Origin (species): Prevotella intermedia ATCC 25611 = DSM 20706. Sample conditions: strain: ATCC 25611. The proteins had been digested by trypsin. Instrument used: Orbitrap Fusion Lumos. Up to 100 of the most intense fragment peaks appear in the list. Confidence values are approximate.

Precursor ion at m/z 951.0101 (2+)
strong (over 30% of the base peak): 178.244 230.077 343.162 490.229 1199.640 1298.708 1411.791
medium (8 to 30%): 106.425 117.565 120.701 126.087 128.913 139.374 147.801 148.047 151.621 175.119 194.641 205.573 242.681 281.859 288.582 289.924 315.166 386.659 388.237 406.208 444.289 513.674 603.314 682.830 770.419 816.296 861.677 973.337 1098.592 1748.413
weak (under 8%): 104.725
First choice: DNIFIVTSQLYYGIVR (99%)
PTMs: none | Molecular formula: C89H137N21O25 | Theoretical neutral mass: 1900.0094 Da | Precursor error: -2.0 ppm | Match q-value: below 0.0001 | Observed mass: 1900.006 Da | Order taken from the database: D1-N2, S8-L10, G13-V15
Explained peaks: {"y1": 175.119, "y4": 444.289, "y6": 770.419, "y9": 1098.592, "y10": 1199.640, "y11": 1298.708, "y12": 1411.791, "b2": 230.077, "b3": 343.162, "b4": 490.229, "b5": 603.314, "a3": 315.166}